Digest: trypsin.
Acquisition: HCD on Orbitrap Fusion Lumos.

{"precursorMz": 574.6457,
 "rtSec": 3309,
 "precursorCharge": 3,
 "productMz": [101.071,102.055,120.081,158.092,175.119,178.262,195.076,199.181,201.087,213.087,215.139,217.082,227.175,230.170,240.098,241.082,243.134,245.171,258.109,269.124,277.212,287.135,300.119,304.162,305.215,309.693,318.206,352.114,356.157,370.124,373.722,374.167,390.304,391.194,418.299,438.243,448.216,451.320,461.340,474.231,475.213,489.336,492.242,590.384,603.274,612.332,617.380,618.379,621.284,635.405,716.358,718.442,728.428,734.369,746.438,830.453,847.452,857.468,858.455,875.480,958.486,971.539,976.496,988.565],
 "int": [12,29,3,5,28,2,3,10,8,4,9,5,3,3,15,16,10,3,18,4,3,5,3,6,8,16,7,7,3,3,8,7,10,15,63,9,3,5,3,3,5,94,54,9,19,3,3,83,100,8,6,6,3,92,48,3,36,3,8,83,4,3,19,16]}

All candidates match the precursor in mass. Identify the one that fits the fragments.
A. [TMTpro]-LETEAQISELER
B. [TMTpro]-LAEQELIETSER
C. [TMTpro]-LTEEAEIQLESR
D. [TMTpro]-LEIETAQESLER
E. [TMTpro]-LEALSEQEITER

B: [TMTpro]-LAEQELIETSER. Matched b and y ions stand at 3 for A, 14 for B, 3 for C, 3 for D and 4 for E.

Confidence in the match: 99%
Labelled peaks: 175.119 (y1) | 304.162 (y2) | 391.194 (y3) | 492.242 (y4) | 621.284 (y5) | 734.369 (y6) | 847.452 (y7) | 976.496 (y8) | 418.299 (b1) | 489.336 (b2) | 618.379 (b3) | 746.438 (b4) | 875.480 (b5) | 988.565 (b6) | 158.092 (y1-NH3) | 287.135 (y2-NH3) | 374.167 (y3-NH3) | 474.231 (y4-H2O) | 475.213 (y4-NH3) | 603.274 (y5-H2O) | 716.358 (y6-H2O) | 958.486 (y8-H2O) | 728.428 (b4-H2O) | 857.468 (b5-H2O) | 858.455 (b5-NH3) | 971.539 (b6-NH3) | 390.304 (a1) | 461.340 (a2) | 590.384 (a3) | 718.442 (a4) | 199.181 (LI-CO internal) | 201.087 (AE internal) | 215.139 (EL-CO internal) | 217.082 (SE internal) | 227.175 (LI internal) | 240.098 (EQ-H2O internal) | 243.134 (EL internal) | 258.109 (EQ internal) | 101.071 (imm. Q) | 102.055 (imm. E) | 305.215 (intact tag)